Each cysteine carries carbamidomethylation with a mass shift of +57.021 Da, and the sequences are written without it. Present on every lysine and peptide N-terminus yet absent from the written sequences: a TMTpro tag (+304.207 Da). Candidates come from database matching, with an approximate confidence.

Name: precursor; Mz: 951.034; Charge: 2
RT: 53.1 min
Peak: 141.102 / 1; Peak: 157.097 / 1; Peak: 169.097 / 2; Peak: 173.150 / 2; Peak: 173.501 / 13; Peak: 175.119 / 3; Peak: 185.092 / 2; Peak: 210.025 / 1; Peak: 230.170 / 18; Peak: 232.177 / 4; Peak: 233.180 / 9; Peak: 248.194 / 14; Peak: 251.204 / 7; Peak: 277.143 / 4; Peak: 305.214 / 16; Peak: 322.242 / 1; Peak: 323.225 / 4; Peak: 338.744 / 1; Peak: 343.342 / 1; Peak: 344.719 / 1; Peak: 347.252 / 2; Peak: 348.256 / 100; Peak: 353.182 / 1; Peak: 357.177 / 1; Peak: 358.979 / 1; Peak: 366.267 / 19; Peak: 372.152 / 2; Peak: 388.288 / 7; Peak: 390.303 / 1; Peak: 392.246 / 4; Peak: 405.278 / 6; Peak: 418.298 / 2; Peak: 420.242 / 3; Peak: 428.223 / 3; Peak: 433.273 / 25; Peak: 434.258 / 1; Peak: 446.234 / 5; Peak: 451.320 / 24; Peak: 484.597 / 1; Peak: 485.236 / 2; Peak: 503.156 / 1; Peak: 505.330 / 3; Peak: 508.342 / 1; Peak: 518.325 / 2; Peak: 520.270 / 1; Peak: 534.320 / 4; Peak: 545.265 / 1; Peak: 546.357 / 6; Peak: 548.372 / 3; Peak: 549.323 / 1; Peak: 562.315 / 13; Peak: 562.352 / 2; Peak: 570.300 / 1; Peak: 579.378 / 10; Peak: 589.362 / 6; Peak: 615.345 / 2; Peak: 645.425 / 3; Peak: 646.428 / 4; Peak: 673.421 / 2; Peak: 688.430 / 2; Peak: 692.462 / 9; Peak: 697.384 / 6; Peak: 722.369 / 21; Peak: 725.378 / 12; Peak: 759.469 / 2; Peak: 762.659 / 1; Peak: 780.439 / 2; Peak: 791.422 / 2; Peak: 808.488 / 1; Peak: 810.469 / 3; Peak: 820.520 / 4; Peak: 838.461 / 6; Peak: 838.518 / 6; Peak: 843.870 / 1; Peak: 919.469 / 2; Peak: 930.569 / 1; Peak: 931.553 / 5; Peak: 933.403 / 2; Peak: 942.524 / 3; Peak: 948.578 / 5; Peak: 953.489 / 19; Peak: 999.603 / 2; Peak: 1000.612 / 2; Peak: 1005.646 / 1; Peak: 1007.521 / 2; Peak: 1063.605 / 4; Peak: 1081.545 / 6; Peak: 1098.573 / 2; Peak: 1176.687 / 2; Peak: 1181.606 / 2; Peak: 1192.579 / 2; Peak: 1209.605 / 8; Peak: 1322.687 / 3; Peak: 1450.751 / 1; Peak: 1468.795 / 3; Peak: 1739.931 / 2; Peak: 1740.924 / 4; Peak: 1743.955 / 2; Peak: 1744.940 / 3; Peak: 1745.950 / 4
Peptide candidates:
1) QEYLDQQLQK (confidence 0.99)
PTMs: only the fixed ones | Formula: C72[13C]14H139N17[15N]4O26 | Monoisotopic mass: 1900.0551 Da | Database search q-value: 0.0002 | Protein's organism: Rattus norvegicus | Precursor neutral mass: 1900.053 Da
Fragment ions: [(305.214, "tag ion"), (357.177, "int LDQ"), (372.152, "int DQQ"), (405.278, "a1"), (433.273, "b1"), (451.320, "y1"), (485.236, "int LDQQ"), (534.320, "a2"), (562.315, "b2"), (562.352, "y2-NH3"), (579.378, "y2"), (692.462, "y3"), (697.384, "a3"), (725.378, "b3"), (810.469, "a4"), (820.520, "y4"), (838.461, "b4"), (931.553, "y5-NH3"), (942.524, "precursor-NH3(2+)"), (948.578, "y5"), (953.489, "b5"), (1063.605, "y6"), (1081.545, "b6"), (1176.687, "y7"), (1181.606, "a7"), (1192.579, "b7-NH3"), (1209.605, "b7"), (1322.687, "b8"), (1450.751, "b9"), (1468.795, "y9")]

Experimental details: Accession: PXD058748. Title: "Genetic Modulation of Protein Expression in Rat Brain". The sample comes from Rattus norvegicus. The sample: material: whole brain. Peptides were generated by digestion with trypsin. Fragment spectra were generated by HCD and measured on Orbitrap Fusion.